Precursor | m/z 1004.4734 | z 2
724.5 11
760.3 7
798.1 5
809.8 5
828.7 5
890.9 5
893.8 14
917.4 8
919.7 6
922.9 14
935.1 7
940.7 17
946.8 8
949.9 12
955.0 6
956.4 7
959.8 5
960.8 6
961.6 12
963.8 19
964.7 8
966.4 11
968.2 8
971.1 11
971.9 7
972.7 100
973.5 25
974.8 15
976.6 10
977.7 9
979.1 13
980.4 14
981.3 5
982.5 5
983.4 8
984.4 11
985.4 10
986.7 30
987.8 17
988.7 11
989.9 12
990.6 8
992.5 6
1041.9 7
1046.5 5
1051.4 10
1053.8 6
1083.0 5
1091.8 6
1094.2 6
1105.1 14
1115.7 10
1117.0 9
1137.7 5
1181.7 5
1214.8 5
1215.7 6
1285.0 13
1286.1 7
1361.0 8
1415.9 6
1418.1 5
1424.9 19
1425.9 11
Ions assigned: y6 at 724.5, b8 at 893.8, y8 at 986.7, y8 13C at 987.8, y9 at 1115.7, y10 at 1214.8, b11 at 1285.0, b11 13C at 1286.1, y12 at 1424.9, y12 13C at 1425.9
Peptide matches:
#1 IKVENPIVEM(ox)DGDEM(ox)TR | 90%
Elemental formula: C82H138N22O32S2
Backbone bonds with an ion: 5 of 16

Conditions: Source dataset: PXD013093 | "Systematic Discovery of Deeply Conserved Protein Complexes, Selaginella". Organism: Selaginella moellendorffii. Sample conditions: run type: fraction series; material: green tissue; extract: native protein extract, size exclusion chromatography; fraction: SEC fraction 20. Protease for the digest: trypsin. Tandem mass spectra were obtained on Orbitrap Fusion Lumos. Fragments were measured at unit resolution, so match them within 0.5 m/z.